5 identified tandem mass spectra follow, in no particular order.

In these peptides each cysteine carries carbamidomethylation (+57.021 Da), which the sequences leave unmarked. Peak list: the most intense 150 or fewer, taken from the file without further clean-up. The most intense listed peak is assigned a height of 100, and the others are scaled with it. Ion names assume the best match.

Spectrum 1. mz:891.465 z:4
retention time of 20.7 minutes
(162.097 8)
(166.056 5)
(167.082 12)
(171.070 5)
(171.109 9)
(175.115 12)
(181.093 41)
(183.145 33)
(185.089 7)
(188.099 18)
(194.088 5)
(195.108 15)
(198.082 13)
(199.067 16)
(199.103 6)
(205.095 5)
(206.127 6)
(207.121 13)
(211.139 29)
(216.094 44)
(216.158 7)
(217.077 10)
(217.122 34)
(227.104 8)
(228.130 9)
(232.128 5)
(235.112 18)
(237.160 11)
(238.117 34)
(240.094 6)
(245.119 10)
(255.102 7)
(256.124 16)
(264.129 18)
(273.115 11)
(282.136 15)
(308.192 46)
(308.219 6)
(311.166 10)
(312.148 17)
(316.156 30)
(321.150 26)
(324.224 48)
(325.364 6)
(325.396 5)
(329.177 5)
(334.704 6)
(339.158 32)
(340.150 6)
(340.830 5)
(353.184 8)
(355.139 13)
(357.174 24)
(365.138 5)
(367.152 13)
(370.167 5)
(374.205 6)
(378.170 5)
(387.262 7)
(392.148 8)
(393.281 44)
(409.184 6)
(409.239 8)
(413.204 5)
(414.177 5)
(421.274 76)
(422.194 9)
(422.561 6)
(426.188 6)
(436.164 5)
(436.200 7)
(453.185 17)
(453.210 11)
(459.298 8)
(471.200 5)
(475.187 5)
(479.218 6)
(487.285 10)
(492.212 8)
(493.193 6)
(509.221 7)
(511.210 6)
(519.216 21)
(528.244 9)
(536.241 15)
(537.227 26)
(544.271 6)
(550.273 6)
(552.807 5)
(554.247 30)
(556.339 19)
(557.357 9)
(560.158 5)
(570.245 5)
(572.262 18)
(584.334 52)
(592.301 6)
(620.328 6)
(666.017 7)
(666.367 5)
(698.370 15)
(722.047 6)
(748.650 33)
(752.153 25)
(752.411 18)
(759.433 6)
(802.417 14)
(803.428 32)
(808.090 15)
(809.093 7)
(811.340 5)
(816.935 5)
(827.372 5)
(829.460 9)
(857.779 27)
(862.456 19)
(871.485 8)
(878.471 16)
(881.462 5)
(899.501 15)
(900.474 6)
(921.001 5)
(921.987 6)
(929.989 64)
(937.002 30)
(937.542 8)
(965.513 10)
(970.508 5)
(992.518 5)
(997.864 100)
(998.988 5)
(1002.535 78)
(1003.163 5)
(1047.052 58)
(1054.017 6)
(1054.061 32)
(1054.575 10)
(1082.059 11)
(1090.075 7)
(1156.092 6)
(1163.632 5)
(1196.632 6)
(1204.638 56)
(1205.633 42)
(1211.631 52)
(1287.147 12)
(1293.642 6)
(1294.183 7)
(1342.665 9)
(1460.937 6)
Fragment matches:
- y26^3+, 997.864
- int(PPLI), 421.274
- y16^2+, 929.989
- y18^2+, 1047.052
- y21^2+, 1204.638
- int(PPLIY), 584.334
- int(PLI), 324.224
- int(PPL), 308.192
- b2, 216.094
- int(TGP-H2O), 238.117
- y21^3+, 803.428
- b6-H2O, 554.247
- int(PFA), 316.156
- y22^3+, 857.779
- int(TGPT), 357.174
- a2, 188.099
- b6, 572.262
- y13^2+, 752.411
- int(TGP), 256.124
- b2-NH3, 199.067
- y18^3+, 698.370
- b2-H2O, 198.082
- y1, 175.115
- b5-H2O, 453.210
- b3, 273.115
- y25^3+, 965.513
- a3, 245.119
- int(PLIY), 487.285
- y23^2+, 1342.665
- int(TPPL), 409.239
- y17^3+, 666.017
- b3-H2O, 255.102
- y3, 387.262
- y6^2+, 374.205
- int(PFAPH), 550.273
- a6, 544.271
- y16^3+, 620.328
- int(HPEE), 493.193
- y20^2+, 1156.092
- int(YPFA), 479.218
- y19^3+, 722.047
- y16-H2O^2+, 921.001
- y14^2+, 816.935
- y15^2+, 881.462
- b4, 370.167
- b10, 992.518
- b5, 471.200
Interpretation: NTGPTTPPLIYPFAPHPEELSLSRVTLSCLVR, probability 90%

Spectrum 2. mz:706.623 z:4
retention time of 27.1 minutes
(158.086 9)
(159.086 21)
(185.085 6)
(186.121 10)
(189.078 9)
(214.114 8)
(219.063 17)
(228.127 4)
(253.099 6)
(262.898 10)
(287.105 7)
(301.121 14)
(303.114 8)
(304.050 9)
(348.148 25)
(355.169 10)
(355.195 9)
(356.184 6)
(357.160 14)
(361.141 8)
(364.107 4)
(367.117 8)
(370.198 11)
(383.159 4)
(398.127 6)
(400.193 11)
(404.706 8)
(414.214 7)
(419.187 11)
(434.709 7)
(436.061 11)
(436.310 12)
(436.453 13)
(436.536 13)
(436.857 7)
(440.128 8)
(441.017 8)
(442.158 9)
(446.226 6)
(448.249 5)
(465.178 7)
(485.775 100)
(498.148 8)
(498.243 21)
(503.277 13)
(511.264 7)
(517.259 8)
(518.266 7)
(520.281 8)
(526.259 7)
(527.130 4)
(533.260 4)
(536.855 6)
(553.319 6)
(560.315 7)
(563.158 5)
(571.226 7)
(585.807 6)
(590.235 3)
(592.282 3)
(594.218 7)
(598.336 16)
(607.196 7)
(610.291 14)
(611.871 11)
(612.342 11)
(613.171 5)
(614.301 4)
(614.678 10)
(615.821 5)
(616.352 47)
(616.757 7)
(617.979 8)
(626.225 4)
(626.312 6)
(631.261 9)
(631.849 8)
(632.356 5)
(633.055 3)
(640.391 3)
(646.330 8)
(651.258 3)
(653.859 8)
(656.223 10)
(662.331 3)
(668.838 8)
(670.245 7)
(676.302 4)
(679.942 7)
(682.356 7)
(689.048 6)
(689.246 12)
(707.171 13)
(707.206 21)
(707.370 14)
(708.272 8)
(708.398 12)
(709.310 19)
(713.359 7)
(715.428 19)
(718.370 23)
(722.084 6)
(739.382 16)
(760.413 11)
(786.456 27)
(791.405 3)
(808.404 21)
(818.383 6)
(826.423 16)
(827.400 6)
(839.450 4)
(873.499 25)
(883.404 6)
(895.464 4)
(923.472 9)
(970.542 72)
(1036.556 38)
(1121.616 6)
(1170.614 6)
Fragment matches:
- y9^2+, 485.775
- y9, 970.542
- y5, 616.352
- b10, 1036.556
- y7, 786.456
- y8, 873.499
- int(FAE), 348.148
- b5, 498.243
- b8-H2O, 808.404
- y6, 715.428
- b8, 826.423
- b7, 739.382
- y5-H2O, 598.336
- y4, 503.277
- int(WNV), 400.193
- y12-H2O^2+, 612.342
- int(FAEA), 419.187
- int(PSAV), 355.195
- b9, 923.472
- int(PIWN), 511.264
- int(IWN), 414.214
- y11, 1170.614
- y11^2+, 585.807
- int(PASELQ), 626.312
- a9, 895.464
Interpretation: IPASELQSPIWNVFAEAPSAVLENLK, probability 90%

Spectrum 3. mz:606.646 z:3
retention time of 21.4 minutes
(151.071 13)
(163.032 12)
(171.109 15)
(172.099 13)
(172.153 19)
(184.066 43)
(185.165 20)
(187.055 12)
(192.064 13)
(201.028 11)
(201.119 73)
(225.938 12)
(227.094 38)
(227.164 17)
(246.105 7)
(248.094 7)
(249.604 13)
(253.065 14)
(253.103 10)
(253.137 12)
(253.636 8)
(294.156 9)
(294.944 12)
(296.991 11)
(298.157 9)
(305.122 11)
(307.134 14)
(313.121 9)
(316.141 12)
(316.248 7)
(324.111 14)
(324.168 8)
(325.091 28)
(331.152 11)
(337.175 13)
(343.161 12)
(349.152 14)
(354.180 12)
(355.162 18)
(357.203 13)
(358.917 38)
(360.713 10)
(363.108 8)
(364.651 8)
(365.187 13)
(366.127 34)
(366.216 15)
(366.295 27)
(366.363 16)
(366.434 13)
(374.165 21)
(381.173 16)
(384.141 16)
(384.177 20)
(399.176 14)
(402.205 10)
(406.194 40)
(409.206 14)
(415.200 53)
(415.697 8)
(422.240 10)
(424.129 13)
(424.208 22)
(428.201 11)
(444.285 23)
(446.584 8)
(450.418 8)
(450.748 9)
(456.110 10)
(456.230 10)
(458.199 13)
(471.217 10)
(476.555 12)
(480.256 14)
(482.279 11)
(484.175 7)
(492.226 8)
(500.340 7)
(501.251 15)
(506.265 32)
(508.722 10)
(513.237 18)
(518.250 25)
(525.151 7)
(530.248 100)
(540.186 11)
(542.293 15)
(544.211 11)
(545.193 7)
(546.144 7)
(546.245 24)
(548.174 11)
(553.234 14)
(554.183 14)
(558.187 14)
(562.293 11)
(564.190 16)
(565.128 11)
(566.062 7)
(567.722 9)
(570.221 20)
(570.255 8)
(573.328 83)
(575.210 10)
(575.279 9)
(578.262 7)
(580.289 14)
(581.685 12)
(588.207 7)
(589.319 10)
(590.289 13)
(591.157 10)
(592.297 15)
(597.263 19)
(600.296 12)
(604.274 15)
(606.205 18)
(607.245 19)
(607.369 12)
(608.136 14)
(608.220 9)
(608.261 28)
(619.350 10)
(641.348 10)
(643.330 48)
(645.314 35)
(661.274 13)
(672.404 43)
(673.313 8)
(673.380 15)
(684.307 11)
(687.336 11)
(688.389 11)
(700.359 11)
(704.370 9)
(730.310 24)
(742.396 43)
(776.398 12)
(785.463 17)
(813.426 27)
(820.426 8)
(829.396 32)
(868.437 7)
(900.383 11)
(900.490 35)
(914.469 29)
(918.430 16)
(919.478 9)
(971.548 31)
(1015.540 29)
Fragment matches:
- y5, 573.328
- y13^2+, 643.330
- y6, 672.404
- y8, 900.490
- b9-H2O, 829.396
- y9, 971.548
- b8-H2O, 730.310
- y4, 444.285
- y7, 785.463
- b10, 918.430
- b6, 604.274
- b7, 661.274
- b4-H2O, 428.201
- b10-H2O, 900.383
- y8^2+, 450.748
Interpretation: LM(+15.99)ANSAGSVADLVEVGIR, probability 90%

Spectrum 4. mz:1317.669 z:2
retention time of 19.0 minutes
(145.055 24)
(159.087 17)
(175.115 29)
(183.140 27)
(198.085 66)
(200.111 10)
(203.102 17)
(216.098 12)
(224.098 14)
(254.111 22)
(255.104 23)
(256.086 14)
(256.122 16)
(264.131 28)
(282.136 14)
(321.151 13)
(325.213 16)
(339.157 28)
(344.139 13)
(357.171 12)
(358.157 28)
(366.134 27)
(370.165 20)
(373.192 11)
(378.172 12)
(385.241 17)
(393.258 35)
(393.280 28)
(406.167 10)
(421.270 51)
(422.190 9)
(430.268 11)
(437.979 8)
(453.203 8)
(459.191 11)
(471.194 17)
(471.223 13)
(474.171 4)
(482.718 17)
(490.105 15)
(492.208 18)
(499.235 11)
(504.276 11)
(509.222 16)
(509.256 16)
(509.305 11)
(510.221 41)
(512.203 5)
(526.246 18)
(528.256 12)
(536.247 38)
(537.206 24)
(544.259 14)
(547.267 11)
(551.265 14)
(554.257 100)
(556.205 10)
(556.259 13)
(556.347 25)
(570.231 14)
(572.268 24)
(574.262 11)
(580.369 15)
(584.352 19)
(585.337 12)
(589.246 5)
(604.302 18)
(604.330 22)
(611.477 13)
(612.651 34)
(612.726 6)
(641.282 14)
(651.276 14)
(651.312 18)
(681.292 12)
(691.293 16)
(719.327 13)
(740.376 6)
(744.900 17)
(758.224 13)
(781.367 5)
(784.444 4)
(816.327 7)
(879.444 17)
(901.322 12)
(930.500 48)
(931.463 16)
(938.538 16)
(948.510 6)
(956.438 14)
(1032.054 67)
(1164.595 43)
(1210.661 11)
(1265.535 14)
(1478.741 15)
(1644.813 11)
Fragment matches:
- b6-H2O, 554.257
- y18^2+, 1032.054
- b2-H2O, 198.085
- y8, 930.500
- y10, 1164.595
- y1, 175.115
- b6, 572.268
- b3-H2O, 255.104
- b4, 370.165
- int(PPLIY), 584.352
- b7-H2O, 651.312
- b9, 879.444
- b3-NH3, 256.086
- int(PEELS), 556.259
- b5, 471.223
- b2, 216.098
- int(TGPT), 357.171
- b5-H2O, 453.203
- y13^2+, 740.376
Interpretation: NTGPTTPPLIYPFAPHPEELSLSR, probability 90%

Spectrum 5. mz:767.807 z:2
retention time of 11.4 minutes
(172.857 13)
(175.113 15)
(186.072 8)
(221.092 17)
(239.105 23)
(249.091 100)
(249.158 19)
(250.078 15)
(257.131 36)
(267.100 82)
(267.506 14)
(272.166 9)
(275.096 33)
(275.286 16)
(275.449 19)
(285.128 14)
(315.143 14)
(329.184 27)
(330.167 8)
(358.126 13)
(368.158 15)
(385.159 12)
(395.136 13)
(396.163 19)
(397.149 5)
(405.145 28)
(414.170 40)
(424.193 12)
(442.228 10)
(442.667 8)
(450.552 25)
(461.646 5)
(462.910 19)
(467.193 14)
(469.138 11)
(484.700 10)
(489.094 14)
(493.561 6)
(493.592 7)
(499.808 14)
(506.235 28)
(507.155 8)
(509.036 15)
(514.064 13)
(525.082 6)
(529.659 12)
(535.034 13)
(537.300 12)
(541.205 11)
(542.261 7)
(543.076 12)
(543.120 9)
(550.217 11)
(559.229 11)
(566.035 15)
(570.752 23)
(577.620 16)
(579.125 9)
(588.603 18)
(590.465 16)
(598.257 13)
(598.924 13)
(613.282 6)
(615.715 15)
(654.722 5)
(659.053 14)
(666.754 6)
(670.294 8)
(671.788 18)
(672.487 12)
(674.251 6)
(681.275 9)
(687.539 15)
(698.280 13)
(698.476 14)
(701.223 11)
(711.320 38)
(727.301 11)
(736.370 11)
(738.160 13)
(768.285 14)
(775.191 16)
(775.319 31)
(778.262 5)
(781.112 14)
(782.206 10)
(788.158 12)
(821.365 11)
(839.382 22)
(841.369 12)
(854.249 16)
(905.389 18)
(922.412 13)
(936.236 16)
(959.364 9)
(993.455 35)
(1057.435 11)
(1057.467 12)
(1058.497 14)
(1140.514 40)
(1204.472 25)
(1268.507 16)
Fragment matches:
- b2-H2O, 249.091
- b2, 267.100
- b3, 414.170
- y7-CH4SO, 711.320
- y7, 775.319
- y4, 506.235
- a2, 239.105
- y8-CH4SO, 839.382
- b3-H2O, 396.163
- y11, 1268.507
- y1, 175.113
- b4-H2O, 467.193
- y10-CH4SO, 1057.435
- y4-CH4SO, 442.228
- y2, 272.166
Interpretation: EHFAM(+15.99)QGPDSM(+15.99)PR, probability 99%

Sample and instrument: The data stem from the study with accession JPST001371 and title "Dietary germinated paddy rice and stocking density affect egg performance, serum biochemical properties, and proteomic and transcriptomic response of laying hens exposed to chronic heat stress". The origin of the sample is Gallus gallus. Digestion protease: trypsin.